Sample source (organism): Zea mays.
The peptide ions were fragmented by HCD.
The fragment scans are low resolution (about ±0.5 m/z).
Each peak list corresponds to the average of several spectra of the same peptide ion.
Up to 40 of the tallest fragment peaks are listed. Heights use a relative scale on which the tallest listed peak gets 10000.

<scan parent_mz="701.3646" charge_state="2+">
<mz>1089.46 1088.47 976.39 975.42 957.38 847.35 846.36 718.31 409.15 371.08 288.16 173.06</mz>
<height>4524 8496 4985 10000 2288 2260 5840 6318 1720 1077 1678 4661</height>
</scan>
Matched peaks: 718.31 (y7); 846.36 (y8 +Q); 975.42 (y9 +E); 1088.47 (y10 +L); 957.38 (y9-H2O); 409.15 (b4-H2O); 173.06 (a2); 847.35 (y8+i); 976.39 (y9+i); 1089.46 (y10+i)
Best match: EAILEQTVQDGAK
Probability: 0.90
Elemental formula: C59H100N16O23 | Calculated monoisotopic mass: 1400.7147 Da | Bond coverage: 4 of 12 | Residues the ladder does not order: E1-I3, T7-K13